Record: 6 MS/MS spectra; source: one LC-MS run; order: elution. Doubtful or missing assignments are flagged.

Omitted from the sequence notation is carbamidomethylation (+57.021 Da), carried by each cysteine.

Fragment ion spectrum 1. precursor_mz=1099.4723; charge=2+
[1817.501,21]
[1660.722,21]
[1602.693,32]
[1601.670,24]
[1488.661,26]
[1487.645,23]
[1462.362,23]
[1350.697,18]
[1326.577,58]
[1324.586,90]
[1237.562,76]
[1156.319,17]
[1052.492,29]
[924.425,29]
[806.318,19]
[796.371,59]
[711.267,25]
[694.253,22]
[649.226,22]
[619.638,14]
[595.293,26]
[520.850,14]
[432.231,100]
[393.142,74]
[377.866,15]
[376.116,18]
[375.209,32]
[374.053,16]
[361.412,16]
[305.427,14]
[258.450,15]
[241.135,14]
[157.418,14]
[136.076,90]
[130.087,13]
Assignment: YNDFGNYSGQQQSNYGPMK
Confidence: 99%
Alternative assignments: none in contention
Modifications: none
Formula: C95H132N26O33S
Source protein: Heterogeneous nuclear ribonucleoprotein A3 (HNRNPA3, P51991)
Protein positions: 329-347
Peaks accounted for: 375.209: y3; 432.231: y4; 595.293: y5; 796.371: y7; 924.425: y8; 1052.492: y9; 1237.562: y11; 1324.586: y12; 1487.645: y13; 1601.670: y14; 393.142: b3; 711.267: b6; 130.087: y1-NH3; 376.116: b3-NH3; 694.253: b6-NH3; 136.076: imm Y; 1488.661: y13 iso1

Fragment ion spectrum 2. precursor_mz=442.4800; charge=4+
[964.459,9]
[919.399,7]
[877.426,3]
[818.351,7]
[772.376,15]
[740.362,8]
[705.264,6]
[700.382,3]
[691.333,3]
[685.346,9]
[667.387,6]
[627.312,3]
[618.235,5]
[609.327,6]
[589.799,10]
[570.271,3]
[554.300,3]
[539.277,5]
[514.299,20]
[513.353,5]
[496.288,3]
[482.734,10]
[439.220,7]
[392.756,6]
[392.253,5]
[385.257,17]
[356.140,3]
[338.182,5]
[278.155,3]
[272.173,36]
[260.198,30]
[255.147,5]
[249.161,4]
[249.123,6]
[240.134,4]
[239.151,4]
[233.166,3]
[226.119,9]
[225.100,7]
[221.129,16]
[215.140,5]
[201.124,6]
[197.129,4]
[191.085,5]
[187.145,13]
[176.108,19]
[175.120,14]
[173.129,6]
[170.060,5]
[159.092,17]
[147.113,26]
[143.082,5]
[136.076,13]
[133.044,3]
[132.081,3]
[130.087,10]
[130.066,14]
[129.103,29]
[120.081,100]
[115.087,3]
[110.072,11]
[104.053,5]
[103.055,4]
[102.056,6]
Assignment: (+42.01)-KDRFTISHMYADIK
Confidence: 98%
Alternative assignments: none in contention
Modifications: acetylation on the N-terminus
Formula: C79H123N21O23S
Source protein: General transcription factor IIH subunit 1 (GTF2H1, P32780)
Protein positions: 38-51
Peaks accounted for: 147.113: y1; 260.198: y2; 609.327: y5; 740.362: y6; 877.426: y7; 439.220: y7²⁺; 964.459: y8; 482.734: y8²⁺; 539.277: y9²⁺; 589.799: y10²⁺; 129.103: y1-H2O; 130.087: y1-NH3; 338.182: internal ISH; 356.140: internal SHM; 104.053: imm M; 110.072: imm H; 120.081: imm F; 136.076: imm Y

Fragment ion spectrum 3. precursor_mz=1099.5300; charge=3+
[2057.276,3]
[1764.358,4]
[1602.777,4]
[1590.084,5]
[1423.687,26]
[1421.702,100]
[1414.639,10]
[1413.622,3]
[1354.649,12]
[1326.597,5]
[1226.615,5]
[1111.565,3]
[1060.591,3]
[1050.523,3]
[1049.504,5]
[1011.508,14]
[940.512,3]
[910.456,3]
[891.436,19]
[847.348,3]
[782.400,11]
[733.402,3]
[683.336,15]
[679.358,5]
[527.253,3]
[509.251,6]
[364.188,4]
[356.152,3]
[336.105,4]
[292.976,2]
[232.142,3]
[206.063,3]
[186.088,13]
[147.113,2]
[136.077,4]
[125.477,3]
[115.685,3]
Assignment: GKYGVQKDRM(+15.99)DKNASTFEDVTQVSSAYQK
Confidence: 90%
Alternative assignments: none in contention
Modifications: oxidation on M10
Formula: C140H222N40O50S
Source protein: Src substrate cortactin (CTTN, Q14247)
Protein positions: 308-336
Peaks accounted for: 147.113: y1; 683.336: y6; 782.400: y7; 910.456: y8; 1011.508: y9; 1354.649: y12; 1602.777: y14; 136.077: imm Y

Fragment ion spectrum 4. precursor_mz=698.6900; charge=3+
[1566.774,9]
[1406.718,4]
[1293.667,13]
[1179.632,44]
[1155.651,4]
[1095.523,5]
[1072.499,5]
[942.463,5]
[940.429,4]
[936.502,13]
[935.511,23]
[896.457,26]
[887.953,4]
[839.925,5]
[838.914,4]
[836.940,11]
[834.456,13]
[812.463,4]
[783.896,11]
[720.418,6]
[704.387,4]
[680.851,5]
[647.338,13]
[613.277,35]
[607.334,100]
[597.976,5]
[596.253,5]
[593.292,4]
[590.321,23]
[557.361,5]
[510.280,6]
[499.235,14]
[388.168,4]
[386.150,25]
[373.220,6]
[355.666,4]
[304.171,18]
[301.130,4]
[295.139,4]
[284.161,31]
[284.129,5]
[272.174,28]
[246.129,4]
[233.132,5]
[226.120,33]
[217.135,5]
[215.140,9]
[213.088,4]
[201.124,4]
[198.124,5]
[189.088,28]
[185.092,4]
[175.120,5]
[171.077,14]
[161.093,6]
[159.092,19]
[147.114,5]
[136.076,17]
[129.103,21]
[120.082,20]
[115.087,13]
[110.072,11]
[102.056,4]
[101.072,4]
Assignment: TSLPQCINPFTNLPHTPR selected as M+1
Confidence: 80%
Alternative assignments: TSLPQ(+0.98)CINPFTNLPHTPR, probability 10%
A deamidated peptide is hard to tell from a heavier isotope of the unmodified one.
Source protein: ATP-dependent RNA helicase DHX15 (DHX15, O43143)
Protein positions: 109-126
Peaks accounted for (top candidate): 175.120: y1; 272.174: y2; 373.220: y3; 510.280: y4; 607.334: y5; 304.171: y5²⁺; 720.418: y6; 834.456: y7; 935.511: y8; 1179.632: y10; 590.321: y10²⁺; 1293.667: y11; 647.338: y11²⁺; 1566.774: y13; 783.896: y13²⁺; 896.457: y15²⁺; 597.976: y15³⁺; 189.088: b2; 838.914: y14-H2O²⁺; 887.953: y15-NH3²⁺; 171.077: b2-H2O; 284.161: b3-H2O; 161.093: a2; 198.124: internal PQ-CO; 201.124: internal SL; 226.120: internal PQ; 386.150: internal PQC; 388.168: internal CIN; 499.235: internal LPQC; 613.277: internal PQCIN; 101.072: imm Q; 110.072: imm H; 120.082: imm F

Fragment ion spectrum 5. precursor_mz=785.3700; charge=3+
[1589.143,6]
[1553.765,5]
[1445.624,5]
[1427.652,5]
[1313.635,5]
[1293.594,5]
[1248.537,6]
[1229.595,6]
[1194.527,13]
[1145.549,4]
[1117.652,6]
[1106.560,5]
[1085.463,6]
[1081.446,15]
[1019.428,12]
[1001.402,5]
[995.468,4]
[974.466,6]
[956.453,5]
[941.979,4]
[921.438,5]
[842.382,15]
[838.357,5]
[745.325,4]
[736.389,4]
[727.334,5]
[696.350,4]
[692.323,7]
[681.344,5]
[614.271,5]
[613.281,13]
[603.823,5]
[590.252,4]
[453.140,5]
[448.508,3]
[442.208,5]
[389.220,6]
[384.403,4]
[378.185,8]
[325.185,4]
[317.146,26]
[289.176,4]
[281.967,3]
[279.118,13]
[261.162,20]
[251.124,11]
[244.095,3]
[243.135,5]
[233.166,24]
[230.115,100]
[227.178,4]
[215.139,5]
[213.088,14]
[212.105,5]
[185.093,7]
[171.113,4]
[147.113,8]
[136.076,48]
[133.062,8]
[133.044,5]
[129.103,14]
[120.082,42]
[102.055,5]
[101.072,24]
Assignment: IFQGSFGGPTLYENPHYQSPN selected as M+1
Confidence: 90%
Alternative assignments: none in contention
Modifications: none
Formula: C108H149N27O33
Source protein: Ribosome biogenesis protein BRX1 homolog (BRIX1, Q8TDN6)
Protein positions: 243-263
Peaks accounted for: 133.062: y1; 230.115: y2; 317.146: y3; 745.325: y6; 842.382: y7; 1085.463: y9; 1248.537: y10; 261.162: b2; 389.220: b3; 212.105: y2-H2O; 213.088: y2-NH3; 590.252: y5-H2O; 1445.624: y12-NH3; 974.466: b10-H2O; 233.166: a2; 185.093: internal SP; 215.139: internal TL; 244.095: internal EN; 101.072: imm Q; 102.055: imm E; 120.082: imm F; 136.076: imm Y

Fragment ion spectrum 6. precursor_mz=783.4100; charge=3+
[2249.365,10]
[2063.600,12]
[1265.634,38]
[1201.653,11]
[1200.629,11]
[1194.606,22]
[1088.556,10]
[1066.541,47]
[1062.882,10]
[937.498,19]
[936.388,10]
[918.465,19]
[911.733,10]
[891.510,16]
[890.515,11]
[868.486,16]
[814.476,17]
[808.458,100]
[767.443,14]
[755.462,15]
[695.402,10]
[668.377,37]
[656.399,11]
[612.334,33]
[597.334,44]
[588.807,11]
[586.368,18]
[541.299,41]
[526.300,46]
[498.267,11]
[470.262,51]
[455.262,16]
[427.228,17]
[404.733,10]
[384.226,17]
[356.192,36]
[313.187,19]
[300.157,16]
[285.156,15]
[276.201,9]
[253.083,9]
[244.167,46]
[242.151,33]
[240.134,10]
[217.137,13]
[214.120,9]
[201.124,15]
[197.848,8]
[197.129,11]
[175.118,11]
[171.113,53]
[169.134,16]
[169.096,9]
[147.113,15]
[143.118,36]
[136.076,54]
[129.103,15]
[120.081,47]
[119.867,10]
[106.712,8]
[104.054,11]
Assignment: TPAAIAAATTTLAQEEPVAAPEPK
Confidence: 90%
Alternative assignments: none in contention
Modifications: none
Formula: C103H170N26O36
Source protein: Serine/arginine repetitive matrix protein 1 (SRRM1, Q8IYB3)
Protein positions: 846-869
Peaks accounted for: 147.113: y1; 244.167: y2; 470.262: y4; 541.299: y5; 612.334: y6; 808.458: y8; 404.733: y8²⁺; 937.498: y9; 1066.541: y10; 1194.606: y11; 1265.634: y12; 129.103: y1-H2O; 588.807: y11-H2O²⁺; 171.113: a2; 242.151: a3; 214.120: internal AAA; 240.134: internal PAA; 313.187: internal LAQ

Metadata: Taxon: Homo sapiens. Experimental condition: strain: HMEC; material: cell line. Fragmentation by HCD.